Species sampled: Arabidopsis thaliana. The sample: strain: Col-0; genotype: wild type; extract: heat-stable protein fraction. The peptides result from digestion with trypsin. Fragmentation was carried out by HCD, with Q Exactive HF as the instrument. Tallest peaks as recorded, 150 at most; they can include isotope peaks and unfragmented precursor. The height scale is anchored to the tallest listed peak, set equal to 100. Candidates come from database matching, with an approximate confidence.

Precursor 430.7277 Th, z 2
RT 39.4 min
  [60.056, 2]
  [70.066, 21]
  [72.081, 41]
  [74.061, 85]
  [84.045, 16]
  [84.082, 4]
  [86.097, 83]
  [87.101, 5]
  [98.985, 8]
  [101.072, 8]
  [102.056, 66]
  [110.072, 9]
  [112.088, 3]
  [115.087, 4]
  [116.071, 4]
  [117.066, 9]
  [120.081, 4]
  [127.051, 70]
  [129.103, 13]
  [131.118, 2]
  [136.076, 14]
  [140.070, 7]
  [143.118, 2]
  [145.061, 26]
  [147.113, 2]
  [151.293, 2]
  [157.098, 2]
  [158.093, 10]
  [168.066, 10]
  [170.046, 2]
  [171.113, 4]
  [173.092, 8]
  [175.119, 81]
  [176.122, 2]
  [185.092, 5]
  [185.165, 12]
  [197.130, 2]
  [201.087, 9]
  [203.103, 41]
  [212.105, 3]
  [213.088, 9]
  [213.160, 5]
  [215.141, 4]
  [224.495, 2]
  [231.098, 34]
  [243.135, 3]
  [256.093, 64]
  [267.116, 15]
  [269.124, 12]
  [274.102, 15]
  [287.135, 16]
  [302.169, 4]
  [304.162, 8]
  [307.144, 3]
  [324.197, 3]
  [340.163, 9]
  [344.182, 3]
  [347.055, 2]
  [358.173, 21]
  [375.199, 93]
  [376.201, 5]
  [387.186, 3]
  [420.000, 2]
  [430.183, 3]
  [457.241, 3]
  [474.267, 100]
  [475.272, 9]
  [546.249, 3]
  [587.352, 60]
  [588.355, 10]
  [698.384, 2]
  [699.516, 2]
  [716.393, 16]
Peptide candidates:
- (+43.01)-TELVAER | good
Mods: carbamylation on the N-terminus | Elemental formula: C35H61N11O14 | Theoretical neutral mass: 859.4399 Da | Share of listed intensity explained: 72% | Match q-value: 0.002 | Observed mass: 859.441 Da
Annotated peaks: y(1) (175.119) | y(2) (304.162) | y(3) (375.199) | y(4) (474.267) | y(5) (587.352) | y(6) (716.393) | b(1) (145.061) | b(2) (274.102) | b(3) (387.186) | y(1)-NH3 (158.093) | y(2)-NH3 (287.135) | y(3)-NH3 (358.173) | y(4)-NH3 (457.241) | y(6)-H2O (698.384) | b(2)-H2O (256.093) | a(1) (117.066) | int. VA-CO (143.118) | int. VA (171.113) | int. AE-CO (173.092) | int. LV-CO (185.165) | int. AE (201.087) | int. LV (213.160) | int. EL-CO (215.141) | int. EL (243.135) | V immonium (72.081) | T immonium (74.061) | E-H2O immonium (84.045) | L/I immonium (86.097) | E immonium (102.056) | R-NH3 immonium (112.088) | L/I immonium M+1 (87.101) | y(1) M+1 (176.122) | y(3) M+1 (376.201) | y(4) M+1 (475.272) | y(5) M+1 (588.355)